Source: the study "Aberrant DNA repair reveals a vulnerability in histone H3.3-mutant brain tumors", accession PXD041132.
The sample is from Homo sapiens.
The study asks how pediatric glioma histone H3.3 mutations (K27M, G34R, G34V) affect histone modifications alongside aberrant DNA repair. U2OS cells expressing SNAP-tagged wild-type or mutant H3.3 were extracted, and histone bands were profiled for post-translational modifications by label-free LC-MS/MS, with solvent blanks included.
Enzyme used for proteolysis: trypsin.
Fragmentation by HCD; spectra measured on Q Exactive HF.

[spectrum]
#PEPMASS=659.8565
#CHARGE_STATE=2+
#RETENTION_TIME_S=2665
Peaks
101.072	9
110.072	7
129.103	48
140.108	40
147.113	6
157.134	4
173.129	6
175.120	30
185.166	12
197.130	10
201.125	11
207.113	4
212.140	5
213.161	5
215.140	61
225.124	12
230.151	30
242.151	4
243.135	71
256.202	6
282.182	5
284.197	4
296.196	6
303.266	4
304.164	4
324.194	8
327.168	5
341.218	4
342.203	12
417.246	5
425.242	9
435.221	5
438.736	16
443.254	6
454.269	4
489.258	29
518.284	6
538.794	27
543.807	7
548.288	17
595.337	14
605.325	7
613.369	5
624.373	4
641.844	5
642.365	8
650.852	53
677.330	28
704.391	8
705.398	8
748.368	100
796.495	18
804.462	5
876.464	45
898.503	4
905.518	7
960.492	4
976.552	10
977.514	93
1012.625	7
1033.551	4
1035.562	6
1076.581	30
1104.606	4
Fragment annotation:
y1: 175.120
y2: 304.164
y3: 417.246
y4: 548.288
y5: 677.330
y6: 748.368
y7: 876.464
y7++: 438.736
y8: 977.514
y8++: 489.258
y9: 1076.581
y9++: 538.794
y10++: 595.337
b2: 243.135
b3: 342.203
b4: 443.254
y8-NH3: 960.492
b2-H2O: 225.124
b3-H2O: 324.194
b4-H2O: 425.242
b6-H2O: 624.373
a2: 215.140
precursor-H2O++: 650.852
VT-CO internal: 173.129
LV-CO internal: 185.166
VT internal: 201.125
TK-H2O internal: 212.140
LV internal: 213.161
TK internal: 230.151
Candidates:
* ELVTKAEMLER | 99%
Precursor error: +1.7 ppm
Matched intensity: 72%
Backbone bonds with an ion: 10 of 10
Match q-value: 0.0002
Species: Homo sapiens
Precursor neutral mass: 1317.698 Da
Order not shown by the fragments: none